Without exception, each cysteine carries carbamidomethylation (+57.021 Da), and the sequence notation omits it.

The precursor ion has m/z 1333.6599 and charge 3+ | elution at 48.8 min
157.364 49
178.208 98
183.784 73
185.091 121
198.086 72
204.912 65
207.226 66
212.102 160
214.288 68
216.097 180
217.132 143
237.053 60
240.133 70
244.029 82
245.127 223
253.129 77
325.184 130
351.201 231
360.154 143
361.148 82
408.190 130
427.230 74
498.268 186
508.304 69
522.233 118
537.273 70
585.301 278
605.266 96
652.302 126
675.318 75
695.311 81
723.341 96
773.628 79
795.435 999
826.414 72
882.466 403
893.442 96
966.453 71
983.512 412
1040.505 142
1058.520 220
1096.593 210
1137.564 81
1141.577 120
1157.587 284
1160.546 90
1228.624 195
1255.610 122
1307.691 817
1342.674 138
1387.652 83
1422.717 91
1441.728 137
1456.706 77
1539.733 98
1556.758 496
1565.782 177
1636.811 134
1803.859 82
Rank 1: TTVTNFGLAH(+15.99)VANVDPFYNTALAGSNPNLTSPLSFGFK
Estimated probability: 0.35
Alternatives: another sequence or form (0.65)
Neutral mass: 3997.958 Da
Labelled peaks: 185.091 -> b2-H2O, 198.086 -> internal TN-H2O, 212.102 -> internal NP, 216.097 -> internal TN, 217.132 -> internal PF-CO, 245.127 -> internal PF, 253.129 -> internal H(+15.99)V, 325.184 -> internal PNL, 351.201 -> y3, 360.154 -> internal DPF, 408.190 -> internal PFY, 498.268 -> y4, 522.233 -> internal PFYN, 585.301 -> y5, 795.435 -> y7, 882.466 -> y8, 983.512 -> y9, 1040.505 -> b10-H2O, 1058.520 -> b10, 1096.593 -> y10, 1157.587 -> b11, 1228.624 -> b12, 1307.691 -> y12, 1342.674 -> b13, 1441.728 -> b14, 1539.733 -> b15-NH3, 1556.758 -> b15, 1565.782 -> y15, 1636.811 -> y16

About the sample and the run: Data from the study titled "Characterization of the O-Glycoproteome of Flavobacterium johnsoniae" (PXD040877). Sample from Flavobacterium johnsoniae UW101. Protease: trypsin. Recorded on Orbitrap Fusion Lumos.